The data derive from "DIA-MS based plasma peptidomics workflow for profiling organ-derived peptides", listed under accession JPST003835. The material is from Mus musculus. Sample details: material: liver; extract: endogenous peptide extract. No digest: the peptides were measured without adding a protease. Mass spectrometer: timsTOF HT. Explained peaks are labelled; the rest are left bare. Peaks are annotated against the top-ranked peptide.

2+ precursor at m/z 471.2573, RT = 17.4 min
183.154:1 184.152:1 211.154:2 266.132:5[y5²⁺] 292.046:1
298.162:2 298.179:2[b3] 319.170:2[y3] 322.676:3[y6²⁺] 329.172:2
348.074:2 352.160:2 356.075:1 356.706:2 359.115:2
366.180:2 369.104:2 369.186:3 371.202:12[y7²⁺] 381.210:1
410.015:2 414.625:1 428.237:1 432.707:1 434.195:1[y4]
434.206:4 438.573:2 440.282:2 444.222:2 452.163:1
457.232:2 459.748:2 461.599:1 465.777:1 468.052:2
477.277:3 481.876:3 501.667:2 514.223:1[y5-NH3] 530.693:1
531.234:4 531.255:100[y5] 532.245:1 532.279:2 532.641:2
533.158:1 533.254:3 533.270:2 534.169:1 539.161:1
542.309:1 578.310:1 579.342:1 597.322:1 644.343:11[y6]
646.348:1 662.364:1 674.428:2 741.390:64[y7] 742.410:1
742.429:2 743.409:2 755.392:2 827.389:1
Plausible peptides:
  SIPLPDRGS (prob. 99%)
Modified residues: none
Elemental formula: C40H68N12O14
Monoisotopic mass: 940.4978 Da
Bonds covered: 5 of 8
From protein: Purine nucleoside phosphorylase (Pnp, P23492)
Measured neutral mass: 940.500 Da